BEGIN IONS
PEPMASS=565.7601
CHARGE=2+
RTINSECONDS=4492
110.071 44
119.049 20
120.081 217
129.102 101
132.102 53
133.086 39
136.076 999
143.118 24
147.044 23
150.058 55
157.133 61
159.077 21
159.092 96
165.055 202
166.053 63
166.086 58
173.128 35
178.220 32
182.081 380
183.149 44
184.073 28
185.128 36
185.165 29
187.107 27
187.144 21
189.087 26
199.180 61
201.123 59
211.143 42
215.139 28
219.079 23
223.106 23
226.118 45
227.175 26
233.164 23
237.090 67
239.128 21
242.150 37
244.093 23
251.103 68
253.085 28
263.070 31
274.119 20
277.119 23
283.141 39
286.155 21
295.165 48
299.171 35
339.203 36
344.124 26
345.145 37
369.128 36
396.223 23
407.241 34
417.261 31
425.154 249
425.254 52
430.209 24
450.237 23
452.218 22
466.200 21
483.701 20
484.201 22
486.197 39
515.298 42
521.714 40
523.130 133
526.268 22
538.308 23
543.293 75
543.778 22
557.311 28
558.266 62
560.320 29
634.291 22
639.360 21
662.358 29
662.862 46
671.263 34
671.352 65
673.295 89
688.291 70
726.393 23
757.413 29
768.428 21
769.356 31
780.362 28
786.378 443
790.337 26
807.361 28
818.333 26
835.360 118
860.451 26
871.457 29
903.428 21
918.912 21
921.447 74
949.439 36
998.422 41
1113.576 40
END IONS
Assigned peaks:
- y(1) +Y, 182.081
- y(2) +Y, 345.145
- b(2) +LP, 211.143
- b(3) +Q, 339.203
- b(4) +G, 396.223
- b(5) +F, 543.293
- b(6) +Q, 671.352
- b(7) +D, 786.378
- b(8) +Y, 949.439
- b(5)-17, 526.268
- b(7)-17, 769.356
- a(2), 183.149
- a(5), 515.298
- a(8), 921.447
- internal PQG, 283.141
- internal PQGF, 430.209
- internal PQGFQ, 558.266
- internal PQGFQD, 673.295
- imm(F), 120.081
- imm(Y), 136.076
Assignment: LPQGFQDYY
Probability correct: 0.99
Other possibilities: none close
Molecular formula: C54H71N11O16; Error: -2.1 ppm; Explained intensity: 45%; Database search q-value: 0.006; From protein: C3a anaphylatoxin chemotactic receptor (C3AR1, Q16581); Residues: 310-318

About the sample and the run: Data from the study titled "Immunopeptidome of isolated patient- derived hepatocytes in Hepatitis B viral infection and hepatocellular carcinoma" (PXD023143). Sample from Homo sapiens. Sample details: extract: HLA-I bound peptides (immunoprecipitation). These peptides were analyzed without prior protease digestion. The peptide ions were fragmented by HCD; the mass spectrometer was Orbitrap Fusion Lumos.